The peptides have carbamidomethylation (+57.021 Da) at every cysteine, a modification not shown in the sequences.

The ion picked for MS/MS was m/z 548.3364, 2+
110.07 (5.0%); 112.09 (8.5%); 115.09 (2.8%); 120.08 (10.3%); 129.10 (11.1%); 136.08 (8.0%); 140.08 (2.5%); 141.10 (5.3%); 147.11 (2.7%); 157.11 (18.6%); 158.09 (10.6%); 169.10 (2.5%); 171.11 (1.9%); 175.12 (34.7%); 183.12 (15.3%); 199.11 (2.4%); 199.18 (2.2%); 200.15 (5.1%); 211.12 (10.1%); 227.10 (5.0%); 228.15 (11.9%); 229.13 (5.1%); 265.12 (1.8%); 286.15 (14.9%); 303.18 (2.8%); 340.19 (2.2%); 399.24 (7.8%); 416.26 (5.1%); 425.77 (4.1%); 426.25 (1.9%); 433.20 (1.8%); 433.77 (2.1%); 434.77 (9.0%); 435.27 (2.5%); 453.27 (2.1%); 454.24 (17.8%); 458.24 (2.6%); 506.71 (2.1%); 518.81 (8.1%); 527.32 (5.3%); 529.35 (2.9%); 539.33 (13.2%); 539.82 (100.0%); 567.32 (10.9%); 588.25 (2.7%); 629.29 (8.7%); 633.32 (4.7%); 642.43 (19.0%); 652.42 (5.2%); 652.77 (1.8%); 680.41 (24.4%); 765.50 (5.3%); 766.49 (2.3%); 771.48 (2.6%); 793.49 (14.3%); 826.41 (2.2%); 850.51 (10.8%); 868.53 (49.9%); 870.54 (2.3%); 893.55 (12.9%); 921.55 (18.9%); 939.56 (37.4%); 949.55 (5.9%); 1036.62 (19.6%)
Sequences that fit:
  RAPELLLGAR | secure
Mods: none
Elemental formula: C48H86N16O13
Theoretical neutral mass: 1094.6560 Da
Precursor mass error: +2.0 ppm
Intensity explained: 77%
Neutral mass: 1094.658 Da
Fragment matches: 112.09 [imm(R-NH3)] | 141.10 [int AP-CO] | 157.11 [y1-H2O] | 158.09 [y1-NH3] | 169.10 [int AP] | 171.11 [int LG] | 175.12 [y1] | 199.11 [int PE-CO] | 200.15 [a2] | 211.12 [b2-NH3] | 227.10 [int PE] | 228.15 [b2] | 229.13 [y2-NH3] | 286.15 [y3-NH3] | 303.18 [y3] | 340.19 [int PEL] | 399.24 [y4-NH3] | 416.26 [y4] | 425.77 [b8^2] | 426.25 [y8-NH3^2] | 434.77 [y8^2] | 453.27 [int PELL] | 454.24 [b4] | 529.35 [y5] | 539.33 [prec-H2O^2] | 539.82 [prec-NH3^2] | 567.32 [b5] | 642.43 [y6] | 652.42 [a6] | 680.41 [b6] | 765.50 [a7] | 793.49 [b7] | 850.51 [b8] | 868.53 [y8] | 921.55 [b9] | 939.56 [y9]

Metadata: Source species: Homo sapiens. Fragmentation: HCD.